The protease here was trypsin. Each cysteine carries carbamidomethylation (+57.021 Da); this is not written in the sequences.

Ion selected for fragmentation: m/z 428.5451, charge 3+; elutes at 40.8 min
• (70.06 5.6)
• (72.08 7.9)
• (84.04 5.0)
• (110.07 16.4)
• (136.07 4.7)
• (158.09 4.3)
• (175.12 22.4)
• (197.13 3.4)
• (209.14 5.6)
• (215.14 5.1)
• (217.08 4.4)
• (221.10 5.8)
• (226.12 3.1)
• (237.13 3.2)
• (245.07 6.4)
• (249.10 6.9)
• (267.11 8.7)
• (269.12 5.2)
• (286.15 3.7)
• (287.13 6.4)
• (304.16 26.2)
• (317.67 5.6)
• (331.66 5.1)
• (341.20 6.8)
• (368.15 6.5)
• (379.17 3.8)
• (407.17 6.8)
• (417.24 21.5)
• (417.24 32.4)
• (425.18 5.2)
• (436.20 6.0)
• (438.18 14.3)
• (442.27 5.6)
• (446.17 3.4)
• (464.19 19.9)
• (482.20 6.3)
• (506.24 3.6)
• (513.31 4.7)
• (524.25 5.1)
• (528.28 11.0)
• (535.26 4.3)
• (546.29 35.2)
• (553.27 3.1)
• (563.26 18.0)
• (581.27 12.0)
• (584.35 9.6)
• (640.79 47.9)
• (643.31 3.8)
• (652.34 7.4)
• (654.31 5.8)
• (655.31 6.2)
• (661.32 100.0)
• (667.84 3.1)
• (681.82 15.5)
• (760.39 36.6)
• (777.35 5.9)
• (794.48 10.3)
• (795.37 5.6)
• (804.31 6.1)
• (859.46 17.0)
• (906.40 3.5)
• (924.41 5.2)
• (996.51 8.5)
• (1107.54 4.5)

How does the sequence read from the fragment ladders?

The precursor at m/z 428.5451, charge 3+, has a neutral mass of 1282.613 Da.

y ions read from the C-terminal end; the starting point is water plus a proton (19.018):
y1 175.12: +156.10 = R
y2 304.16: +129.04 = E
y3 417.24: +113.08 = L/I
y4 546.29: +129.05 = E
y5 661.32: +115.03 = D
y6 760.39: +99.07 = V
y7 859.46: +99.07 = V
y8 996.51: +137.05 = H
MH+ minus the last y ion: 287.11 = a gap, perhaps T + W

b ladder (N-terminus first), start = proton (1.007):
b 425.18: +424.17 = a stretch that the mass alone does not identify
b 524.25: +99.07 = V

Putting the steps together: [287.11 Da]HVVDELER. This is not a full sequence. Mass does not tell L from I, so L stands for either.

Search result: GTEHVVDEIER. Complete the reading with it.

GTE accounts for the 287.11 gap (calc. 287.112).
Whole peptide: calculated 1282.615 Da, measured 1282.613.

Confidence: very strong, 99%
Assignments:
175.12,y1
304.16,y2
417.24,y3
546.29,y4
661.32,y5
760.39,y6
859.46,y7
996.51,y8
425.18,b4
524.25,b5
158.09,y1-NH3
286.15,y2-H2O
287.13,y2-NH3
528.28,y4-H2O
643.31,y5-H2O
1107.54,y9-H2O
407.17,b4-H2O
506.24,b5-H2O
368.15,internal TEH